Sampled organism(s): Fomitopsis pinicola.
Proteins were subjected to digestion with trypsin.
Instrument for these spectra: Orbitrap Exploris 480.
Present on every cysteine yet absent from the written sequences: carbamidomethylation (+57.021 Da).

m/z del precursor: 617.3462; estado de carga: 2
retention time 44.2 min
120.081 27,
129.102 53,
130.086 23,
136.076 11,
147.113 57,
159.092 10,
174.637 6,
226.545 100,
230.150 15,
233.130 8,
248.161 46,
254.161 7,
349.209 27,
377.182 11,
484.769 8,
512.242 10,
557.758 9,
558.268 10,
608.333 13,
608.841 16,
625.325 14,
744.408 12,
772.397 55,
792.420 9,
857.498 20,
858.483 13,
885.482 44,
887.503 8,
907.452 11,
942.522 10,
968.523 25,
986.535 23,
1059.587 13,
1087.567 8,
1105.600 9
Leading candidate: PREEIFLTTK (about even); else PREELFITTK (about even)
I/L variants: identical fragment masses.
Measured neutral mass: 1232.678 Da
What each peak is (first sequence):
| m/z | ion |
|---|---|
| 147.113 | y1 |
| 772.397 | b6 |
| 129.102 | y1-18 |
| 248.161 | y2 |
| 885.482 | b7 |
| 349.209 | y3 |
| 120.081 | Imm-F |
| 968.523 | b8-18 |
| 130.086 | y1-17 |
| 986.535 | b8 |
| 608.841 | precursor-17^2 |
| 230.150 | y2-18 |
| 625.325 | b5 |
| 608.333 | precursor-18^2 |
| 1059.587 | a9 |
| 744.408 | a6 |
| 512.242 | b4 |
| 484.769 | b8-18^2 |
| 1087.567 | b9 |
| 254.161 | b2 |